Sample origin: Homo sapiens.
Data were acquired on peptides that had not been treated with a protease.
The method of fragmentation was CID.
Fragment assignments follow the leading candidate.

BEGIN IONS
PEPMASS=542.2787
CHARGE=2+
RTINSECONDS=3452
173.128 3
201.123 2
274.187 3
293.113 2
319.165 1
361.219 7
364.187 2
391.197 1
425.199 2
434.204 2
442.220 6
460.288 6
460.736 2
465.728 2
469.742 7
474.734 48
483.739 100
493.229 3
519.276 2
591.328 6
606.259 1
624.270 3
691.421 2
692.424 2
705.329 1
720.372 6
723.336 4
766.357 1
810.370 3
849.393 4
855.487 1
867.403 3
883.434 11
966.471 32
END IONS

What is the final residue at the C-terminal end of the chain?
V, that is, valine.

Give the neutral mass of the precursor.
The neutral mass is 1082.543 Da, from (m/z − 1.00728) × 2.

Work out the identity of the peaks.
274.187 y2
361.219 y3
460.288 y4
591.328 y5
720.372 y6
883.434 y7
442.220 y7 2+
201.123 b2
364.187 b3
493.229 b4
624.270 b5
723.336 b6
810.370 b7
966.471 b8
483.739 b8 2+
606.259 b5-H2O
705.329 b6-H2O
474.734 b8-H2O 2+
173.128 a2
293.113 int YE

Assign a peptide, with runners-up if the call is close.
  SLYEMVSRV - 0.99

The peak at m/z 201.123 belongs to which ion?
At m/z 201.123: b2, corresponding to the first 2 residues (SL), charge 1+.

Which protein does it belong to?
FACT complex subunit SSRP1 (SSRP1, Q08945), residues 309 to 317.